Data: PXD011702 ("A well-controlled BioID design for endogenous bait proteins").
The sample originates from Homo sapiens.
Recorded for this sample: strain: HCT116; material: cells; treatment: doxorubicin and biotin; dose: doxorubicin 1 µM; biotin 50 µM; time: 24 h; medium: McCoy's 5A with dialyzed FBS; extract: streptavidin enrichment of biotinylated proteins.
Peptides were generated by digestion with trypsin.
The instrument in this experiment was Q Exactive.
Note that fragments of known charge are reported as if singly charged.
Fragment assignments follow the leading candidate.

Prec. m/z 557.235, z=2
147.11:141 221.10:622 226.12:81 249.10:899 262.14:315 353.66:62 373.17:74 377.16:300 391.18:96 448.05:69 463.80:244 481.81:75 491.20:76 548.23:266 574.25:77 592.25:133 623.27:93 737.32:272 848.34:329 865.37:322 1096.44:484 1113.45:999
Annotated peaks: 147.11 y1; 221.10 a2; 249.10 b2; 262.14 y2; 373.17 y3-H2O; 377.16 b3; 391.18 y3; 491.20 b4; 548.23 prec-H2O++; 592.25 b5; 623.27 y5; 737.32 y6; 848.34 y7-NH3; 865.37 y7
Top hit: (-17.03)-QHQNTMEDK
P(correct): 0.99
Not ruled out: none found
PTMs: cyclisation to pyroglutamate on the N-terminus; Chemical formula: C44H68N14O18S; Calculated mass: 1112.4557 Da; Intensity explained: 65%; Protein match: DNA-dependent protein kinase catalytic subunit (PRKDC, P78527); Observed mass: 1112.455 Da